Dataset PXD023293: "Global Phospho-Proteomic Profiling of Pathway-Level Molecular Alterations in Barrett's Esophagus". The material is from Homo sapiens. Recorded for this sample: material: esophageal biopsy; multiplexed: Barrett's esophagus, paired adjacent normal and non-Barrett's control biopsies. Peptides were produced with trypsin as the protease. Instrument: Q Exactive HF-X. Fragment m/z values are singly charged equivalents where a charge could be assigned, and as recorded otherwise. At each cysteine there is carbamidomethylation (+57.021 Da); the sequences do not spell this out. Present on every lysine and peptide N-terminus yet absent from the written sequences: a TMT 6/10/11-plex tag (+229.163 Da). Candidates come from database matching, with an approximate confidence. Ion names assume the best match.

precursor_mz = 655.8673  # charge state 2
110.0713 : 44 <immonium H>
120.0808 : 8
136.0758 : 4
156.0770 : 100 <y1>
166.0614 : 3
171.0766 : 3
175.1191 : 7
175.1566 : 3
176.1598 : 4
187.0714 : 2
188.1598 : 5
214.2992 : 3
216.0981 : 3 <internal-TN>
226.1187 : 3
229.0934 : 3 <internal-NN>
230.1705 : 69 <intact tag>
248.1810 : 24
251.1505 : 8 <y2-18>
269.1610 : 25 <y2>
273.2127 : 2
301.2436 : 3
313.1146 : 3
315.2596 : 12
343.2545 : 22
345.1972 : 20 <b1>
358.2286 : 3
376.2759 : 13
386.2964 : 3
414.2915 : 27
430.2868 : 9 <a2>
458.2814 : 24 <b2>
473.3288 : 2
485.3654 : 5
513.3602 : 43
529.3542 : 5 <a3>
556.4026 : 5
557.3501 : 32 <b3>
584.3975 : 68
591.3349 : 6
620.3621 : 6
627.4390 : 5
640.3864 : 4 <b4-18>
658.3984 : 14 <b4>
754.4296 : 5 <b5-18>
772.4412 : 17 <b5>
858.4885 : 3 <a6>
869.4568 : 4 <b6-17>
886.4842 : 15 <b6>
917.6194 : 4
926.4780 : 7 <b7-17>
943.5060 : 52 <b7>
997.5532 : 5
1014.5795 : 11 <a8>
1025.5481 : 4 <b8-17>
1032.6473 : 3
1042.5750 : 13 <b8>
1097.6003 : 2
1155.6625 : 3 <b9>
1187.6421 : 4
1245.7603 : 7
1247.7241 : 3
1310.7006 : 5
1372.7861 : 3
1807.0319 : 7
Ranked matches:
* DIVTNNGVIH, probability 99%
Modified residues: only the fixed ones
Chemical formula: C54[13C]4H96N15[15N]O18
Precursor mass error: +0.6 ppm
Share of listed intensity explained: 59%
Cleavages seen: 9 of 9
Protein match: Periostin (POSTN, Q15063)
Location: 350-359
Peptide ends: one end was not made by the enzyme
Residues whose order the peaks leave open: none